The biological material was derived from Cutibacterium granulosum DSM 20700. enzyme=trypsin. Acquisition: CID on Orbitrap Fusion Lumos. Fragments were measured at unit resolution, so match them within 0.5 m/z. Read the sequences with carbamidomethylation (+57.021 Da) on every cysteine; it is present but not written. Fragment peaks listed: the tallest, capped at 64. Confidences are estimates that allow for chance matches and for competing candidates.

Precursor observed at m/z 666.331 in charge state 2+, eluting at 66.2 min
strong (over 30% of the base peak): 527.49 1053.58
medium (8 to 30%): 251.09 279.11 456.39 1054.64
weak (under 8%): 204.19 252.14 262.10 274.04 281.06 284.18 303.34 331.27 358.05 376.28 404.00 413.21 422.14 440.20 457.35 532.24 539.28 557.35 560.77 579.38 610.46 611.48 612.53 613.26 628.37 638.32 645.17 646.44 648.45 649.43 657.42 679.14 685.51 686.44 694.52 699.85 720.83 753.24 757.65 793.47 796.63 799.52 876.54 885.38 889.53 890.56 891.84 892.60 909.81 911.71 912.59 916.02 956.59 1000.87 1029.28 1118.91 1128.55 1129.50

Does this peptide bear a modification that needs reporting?
No, nothing to report.

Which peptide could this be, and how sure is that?
#1 DYPYVDYLVGK [very high]

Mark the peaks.
y2 at 204.19, y5 at 579.38, y6 at 694.52, y7 at 793.47, y8 at 956.59, y9 at 1053.58, y9^2+ at 527.49, b2 at 279.11, b3 at 376.28, b4 at 539.28, b5 at 638.32, b6 at 753.24, b9 at 1128.55, a2 at 251.09, p-H2O^2+ at 657.42, y9 13C at 1054.64